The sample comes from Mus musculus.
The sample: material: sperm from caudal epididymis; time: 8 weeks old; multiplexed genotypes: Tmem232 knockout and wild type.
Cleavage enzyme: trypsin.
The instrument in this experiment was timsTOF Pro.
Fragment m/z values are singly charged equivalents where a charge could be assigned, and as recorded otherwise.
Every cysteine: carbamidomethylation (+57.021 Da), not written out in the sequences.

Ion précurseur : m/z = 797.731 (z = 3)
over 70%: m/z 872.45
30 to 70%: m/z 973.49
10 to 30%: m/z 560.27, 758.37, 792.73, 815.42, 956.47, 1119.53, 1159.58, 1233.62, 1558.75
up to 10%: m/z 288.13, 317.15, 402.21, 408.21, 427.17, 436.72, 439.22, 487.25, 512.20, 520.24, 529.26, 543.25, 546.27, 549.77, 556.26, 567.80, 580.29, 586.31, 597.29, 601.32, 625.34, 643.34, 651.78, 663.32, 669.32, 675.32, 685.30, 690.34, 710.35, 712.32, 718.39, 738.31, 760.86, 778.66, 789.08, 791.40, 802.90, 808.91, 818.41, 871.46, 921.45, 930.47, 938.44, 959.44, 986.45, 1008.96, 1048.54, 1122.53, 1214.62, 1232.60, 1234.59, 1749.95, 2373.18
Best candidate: ANKETVDPTYLWTGPNENTLK (very likely)
Mods: none
Monoisotopic mass: 2390.1754 Da
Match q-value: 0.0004
From protein: Zona pellucida-binding protein 2 (Zpbp2, Q6X786)
Location: 60-80
Observed mass: 2390.171 Da
Residues whose order the peaks leave open: A1-V6, P8-T9, N16-K21
Fragment ions: y7^2 408.21; y8^2 436.72; y9^2 487.25; b10^2 560.27; y10^2 580.29; y5-H2O 586.31; b6-H2O 625.34; b6 643.34; int PNENTL 669.32; y6 718.39; b7 758.37; y14-NH3^2 808.91; y7 815.42; y8 872.45; b9-H2O 938.44; b9 956.47; y9 973.49; b10 1119.53; y10 1159.58; b11-H2O 1214.62; b11 1232.60; b14-H2O 1558.75